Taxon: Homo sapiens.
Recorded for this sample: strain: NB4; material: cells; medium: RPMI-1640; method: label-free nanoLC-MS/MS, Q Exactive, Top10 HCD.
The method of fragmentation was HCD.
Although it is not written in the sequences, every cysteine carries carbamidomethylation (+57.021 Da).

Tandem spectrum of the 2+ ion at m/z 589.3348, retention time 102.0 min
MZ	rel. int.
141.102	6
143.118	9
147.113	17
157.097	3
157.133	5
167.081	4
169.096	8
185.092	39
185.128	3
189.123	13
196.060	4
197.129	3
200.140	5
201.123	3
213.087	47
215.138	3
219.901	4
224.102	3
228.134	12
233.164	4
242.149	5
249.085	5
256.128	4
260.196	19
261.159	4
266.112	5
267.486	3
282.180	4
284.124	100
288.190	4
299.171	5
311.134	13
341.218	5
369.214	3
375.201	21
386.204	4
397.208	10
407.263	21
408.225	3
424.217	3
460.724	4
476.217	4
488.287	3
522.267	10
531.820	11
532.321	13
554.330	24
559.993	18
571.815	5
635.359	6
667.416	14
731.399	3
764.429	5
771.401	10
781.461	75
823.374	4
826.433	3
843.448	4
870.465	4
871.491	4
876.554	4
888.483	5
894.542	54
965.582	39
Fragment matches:
147.113: y1 +K
260.196: y2 +L
407.263: y3 +F
554.330: y4 +F
667.416: y5 +L
781.461: y6 +N
894.542: y7 +I
965.582: y8 +A
531.820: y9(2+) +P
213.087: b2 +DP
284.124: b3 +A
397.208: b4 +I
771.401: b7 +NLF
764.429: y6-NH3
266.112: b3-H2O
185.092: a2
256.128: a3
369.214: a4
141.102: int PA-CO
157.133: int AI-CO
169.096: int PA
185.128: int AI
200.140: int IN-CO
228.134: int IN
233.164: int LF-CO
261.159: int LF
282.180: int PAI
299.171: int AIN
341.218: int INL
375.201: int NLF
408.225: int LFF
488.287: int INLF
522.267: int NLFF
532.321: y9(2+) isotope
Interpretation: DPAINLFFLK
Chance of being right: 99%
Other possibilities: none in contention
Modified residues: none
Precursor error: +0.6 ppm
Source protein: Pre-mRNA-splicing regulator WTAP (WTAP, Q15007)
Species: Homo sapiens
Order taken from the database: none